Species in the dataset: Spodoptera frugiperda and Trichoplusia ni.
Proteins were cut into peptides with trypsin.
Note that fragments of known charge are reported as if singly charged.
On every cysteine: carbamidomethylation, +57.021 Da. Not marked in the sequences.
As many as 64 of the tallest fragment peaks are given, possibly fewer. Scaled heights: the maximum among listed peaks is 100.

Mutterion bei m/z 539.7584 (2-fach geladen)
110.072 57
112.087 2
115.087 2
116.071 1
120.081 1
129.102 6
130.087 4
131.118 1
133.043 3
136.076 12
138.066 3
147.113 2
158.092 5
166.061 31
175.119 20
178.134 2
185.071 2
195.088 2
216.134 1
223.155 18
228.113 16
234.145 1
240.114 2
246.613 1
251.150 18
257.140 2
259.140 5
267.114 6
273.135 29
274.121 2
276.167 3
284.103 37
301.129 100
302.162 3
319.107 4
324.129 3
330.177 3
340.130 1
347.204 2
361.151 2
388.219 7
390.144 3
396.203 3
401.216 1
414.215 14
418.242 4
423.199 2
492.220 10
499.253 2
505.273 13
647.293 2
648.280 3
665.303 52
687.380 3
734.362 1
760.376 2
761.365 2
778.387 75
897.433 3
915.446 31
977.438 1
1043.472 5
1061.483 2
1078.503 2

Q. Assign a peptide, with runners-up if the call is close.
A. YHLCSAATR
Reliability: near certain

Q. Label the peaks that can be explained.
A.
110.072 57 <immonium H>
112.087 2 <immonium R-NH3>
115.087 2 <n/a>
116.071 1 <n/a>
120.081 1 <n/a>
129.102 6 <n/a>
130.087 4 <n/a>
131.118 1 <n/a>
133.043 3 <immonium C(cam)>
136.076 12 <immonium Y>
138.066 3 <n/a>
147.113 2 <n/a>
158.092 5 <y1-NH3>
166.061 31 <n/a>
175.119 20 <y1>
178.134 2 <n/a>
185.071 2 <n/a>
195.088 2 <n/a>
216.134 1 <n/a>
223.155 18 <HL-CO internal>
228.113 16 <n/a>
234.145 1 <n/a>
240.114 2 <n/a>
246.613 1 <n/a>
251.150 18 <HL internal>
257.140 2 <n/a>
259.140 5 <y2-NH3>
267.114 6 <n/a>
273.135 29 <a2>
274.121 2 <LC internal>
276.167 3 <y2>
284.103 37 <n/a>
301.129 100 <b2>
302.162 3 <n/a>
319.107 4 <CSA internal>
324.129 3 <n/a>
330.177 3 <y3-NH3>
340.130 1 <n/a>
347.204 2 <y3>
361.151 2 <LCS internal>
388.219 7 <n/a>
390.144 3 <CSAA internal>
396.203 3 <b3-H2O>
401.216 1 <y4-NH3>
414.215 14 <b3>
418.242 4 <y4>
423.199 2 <n/a>
492.220 10 <n/a>
499.253 2 <n/a>
505.273 13 <y5>
647.293 2 <y6-H2O>
648.280 3 <y6-NH3>
665.303 52 <y6>
687.380 3 <n/a>
734.362 1 <n/a>
760.376 2 <y7-H2O>
761.365 2 <y7-NH3>
778.387 75 <y7>
897.433 3 <y8-H2O>
915.446 31 <y8>
977.438 1 <n/a>
1043.472 5 <n/a>
1061.483 2 <n/a>
1078.503 2 <precursor>

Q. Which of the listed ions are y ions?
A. y1, y2, y3, y4, y5, y6, y7 and y8.